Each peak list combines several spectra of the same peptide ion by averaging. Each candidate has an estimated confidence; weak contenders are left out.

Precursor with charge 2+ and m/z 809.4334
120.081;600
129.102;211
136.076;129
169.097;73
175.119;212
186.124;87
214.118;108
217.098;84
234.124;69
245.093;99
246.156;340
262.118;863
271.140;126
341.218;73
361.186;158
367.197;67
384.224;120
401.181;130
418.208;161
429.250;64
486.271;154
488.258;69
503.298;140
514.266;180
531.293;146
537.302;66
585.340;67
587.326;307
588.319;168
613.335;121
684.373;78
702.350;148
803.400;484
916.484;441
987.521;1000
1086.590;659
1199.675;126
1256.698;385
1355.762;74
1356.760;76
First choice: FN(deam)VGLVAITDVQNAR [0.99]
Calculated mass: 1616.8522 Da
Matched intensity: 60%
Cleavages seen: 11 of 14
From protein: Outer membrane protein TolC (tolC, P02930)
Species: Escherichia coli
Order not fixed by the main ion series: F1-N2, A7-I8, Q12-N13
Fragment matches:
120.08	imm. F
175.12	y1+
245.09	b2-H2O+
246.16	y2+
341.22	GLVA internal
401.18	b4-H2O+
488.26	y4+
514.27	b5-H2O+
587.33	y5+
613.34	b6-H2O+
684.37	b7-H2O+
702.35	y6+
803.40	y7+
987.52	y9+
1086.59	y10+
1199.68	y11+
1256.70	y12+
1355.76	y13+
1356.76	y13+ isotope

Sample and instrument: The sample comes from Escherichia coli. Fragmented by HCD.